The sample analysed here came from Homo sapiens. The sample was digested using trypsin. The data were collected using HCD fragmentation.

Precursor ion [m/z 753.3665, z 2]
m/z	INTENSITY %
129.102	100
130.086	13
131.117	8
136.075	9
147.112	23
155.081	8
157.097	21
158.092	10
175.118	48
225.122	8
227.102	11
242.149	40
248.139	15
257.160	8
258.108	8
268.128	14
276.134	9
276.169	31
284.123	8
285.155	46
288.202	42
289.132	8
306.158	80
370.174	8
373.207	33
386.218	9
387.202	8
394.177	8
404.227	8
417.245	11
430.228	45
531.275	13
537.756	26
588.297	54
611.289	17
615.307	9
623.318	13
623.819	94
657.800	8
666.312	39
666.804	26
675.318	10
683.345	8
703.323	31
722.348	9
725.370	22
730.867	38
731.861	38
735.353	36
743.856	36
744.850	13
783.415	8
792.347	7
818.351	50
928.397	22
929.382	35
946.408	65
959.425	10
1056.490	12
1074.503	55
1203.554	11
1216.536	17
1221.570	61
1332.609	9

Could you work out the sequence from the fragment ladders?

The precursor ion (m/z 753.3665, charge 2+) has a neutral mass of 1504.718 Da.

Stepping through the y ions from the C-terminus, beginning from water plus a proton (19.018):
y1 147.112: +128.094 = K
y3 373.207: +226.095 = a gap consistent with E + P
y4 430.228: +57.021 = G
y5 531.275: +101.047 = T
y6 588.297: +57.022 = G
y7 703.323: +115.026 = D
y8 818.351: +115.028 = D
y9 946.408: +128.057 = Q
y10 1074.503: +128.095 = K
y11 1221.570: +147.067 = F
Mass difference, last y ion to MH+: 284.16 = a gap consistent with Q + R

b ladder (N-terminus first), start = proton (1.007):
b ion 157.097: +156.090 = a gap consistent with R, or G + V
b ion 285.155: +128.058 = Q

The steps fix <gap 156.090>QFKQDDGTG<gap 226.095>K, where a mass stands for residues that they leave open.

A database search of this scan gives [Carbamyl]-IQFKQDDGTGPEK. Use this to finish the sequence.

156.090 = [Carbamyl]-I (calculated 156.090)
226.095 = PE (calculated 226.095)
The whole peptide comes to 1504.716 Da, against 1504.718 measured.

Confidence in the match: 99%
Identified fragments: 147.112 is y1, 373.207 is y3, 430.228 is y4, 531.275 is y5, 588.297 is y6, 703.323 is y7, 818.351 is y8, 946.408 is y9, 1074.503 is y10, 537.756 is y10++, 1221.570 is y11, 611.289 is y11++, 675.318 is y12++, 157.097 is b1, 285.155 is b2, 130.086 is y1-NH3, 928.397 is y9-H2O, 929.382 is y9-NH3, 1056.490 is y10-H2O, 1203.554 is y11-H2O, 1332.609 is y12-NH3, 666.312 is y12-H2O++, 666.804 is y12-NH3++, 268.128 is b2-NH3, 129.102 is a1, 257.160 is a2, 404.227 is a3, 744.850 is precursor-NH3++, 155.081 is internal-GP, 227.102 is internal-PE, 248.139 is internal-QF-CO, 276.134 is internal-QF, 276.169 is internal-FK, 284.123 is internal-GPE